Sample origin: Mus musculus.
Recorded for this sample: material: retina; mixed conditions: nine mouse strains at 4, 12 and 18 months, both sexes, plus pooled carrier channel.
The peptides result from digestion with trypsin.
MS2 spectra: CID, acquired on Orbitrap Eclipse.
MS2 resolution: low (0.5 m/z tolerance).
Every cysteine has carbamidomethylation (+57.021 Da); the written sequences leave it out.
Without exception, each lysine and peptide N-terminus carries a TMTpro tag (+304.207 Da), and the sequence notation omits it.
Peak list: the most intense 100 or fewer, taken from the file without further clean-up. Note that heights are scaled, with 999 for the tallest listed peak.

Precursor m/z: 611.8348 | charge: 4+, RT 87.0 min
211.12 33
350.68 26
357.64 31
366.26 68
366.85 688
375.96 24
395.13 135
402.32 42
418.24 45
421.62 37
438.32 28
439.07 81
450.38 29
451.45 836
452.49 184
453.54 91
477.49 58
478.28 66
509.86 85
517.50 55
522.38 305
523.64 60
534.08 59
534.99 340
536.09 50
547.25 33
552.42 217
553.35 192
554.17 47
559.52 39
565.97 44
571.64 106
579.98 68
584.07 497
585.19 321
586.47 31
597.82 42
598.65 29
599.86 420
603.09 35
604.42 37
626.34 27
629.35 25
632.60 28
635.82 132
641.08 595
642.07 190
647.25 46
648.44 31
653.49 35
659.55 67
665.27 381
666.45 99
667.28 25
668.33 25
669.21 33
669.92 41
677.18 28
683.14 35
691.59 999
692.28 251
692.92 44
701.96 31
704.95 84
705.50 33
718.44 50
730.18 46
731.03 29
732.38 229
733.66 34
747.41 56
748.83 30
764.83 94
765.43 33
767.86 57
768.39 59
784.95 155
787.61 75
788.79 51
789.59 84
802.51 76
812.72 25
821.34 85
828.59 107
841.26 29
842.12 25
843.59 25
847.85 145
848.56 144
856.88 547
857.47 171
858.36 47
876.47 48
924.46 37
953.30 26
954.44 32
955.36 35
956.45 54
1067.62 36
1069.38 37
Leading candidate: IVSNASCTTNCLSPLAK [confident]
Elemental formula: C91[13C]14H180N24[15N]4O33S2
Calculated mass: 2443.3060 Da
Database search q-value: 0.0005
Source protein: Glyceraldehyde-3-phosphate dehydrogenase (Gapdhrt, S4R1W1)
Protein's organism: Mus musculus
Observed mass: 2443.310 Da
Assigned peaks: 366.85: y4++, 418.24: b1, 439.07: b6++, 451.45: y1, 452.49: y1 isotope, 517.50: b2, 522.38: y2, 604.42: b3, 704.95: y10++, 718.44: b4, 732.38: y4, 784.95: y11++, 789.59: b5, 828.59: y12++, 856.88: b13++, 876.47: b6